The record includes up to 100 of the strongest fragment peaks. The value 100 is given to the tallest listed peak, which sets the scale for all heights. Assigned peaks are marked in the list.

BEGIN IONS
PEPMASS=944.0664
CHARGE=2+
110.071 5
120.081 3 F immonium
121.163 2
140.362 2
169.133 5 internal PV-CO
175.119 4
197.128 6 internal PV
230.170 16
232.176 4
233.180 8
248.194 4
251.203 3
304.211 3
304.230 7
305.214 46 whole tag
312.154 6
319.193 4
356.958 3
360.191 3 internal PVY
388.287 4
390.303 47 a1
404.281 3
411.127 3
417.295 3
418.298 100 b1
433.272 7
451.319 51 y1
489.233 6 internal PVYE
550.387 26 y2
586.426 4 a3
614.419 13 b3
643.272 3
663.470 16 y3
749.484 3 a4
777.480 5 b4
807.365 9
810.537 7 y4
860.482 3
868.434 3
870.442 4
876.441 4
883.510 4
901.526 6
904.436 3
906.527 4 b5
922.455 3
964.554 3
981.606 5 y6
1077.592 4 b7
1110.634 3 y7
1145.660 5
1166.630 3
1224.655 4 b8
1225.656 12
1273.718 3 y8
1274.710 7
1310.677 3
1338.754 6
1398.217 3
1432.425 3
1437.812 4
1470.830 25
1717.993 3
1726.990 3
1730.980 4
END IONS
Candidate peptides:
1. (tmtpro)-LPVYEGNFIVK(tmtpro) [99%]
Elemental formula: C78[13C]14H145N15[15N]4O22; Error: +1.0 ppm; Matched intensity: 63%; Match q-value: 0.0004; Protein's organism: Mus musculus; Residues whose order the peaks leave open: P2-V3, G6-N7

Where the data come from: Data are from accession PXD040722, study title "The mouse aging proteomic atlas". In terms of species, the sample is from Mus musculus. The sample: strain: C57BL/6J; genotype: wild type; mixed in run: ages 6, 15, 24 and 30 months. Proteolysis was carried out with trypsin. Acquisition instrument: Orbitrap Fusion Lumos.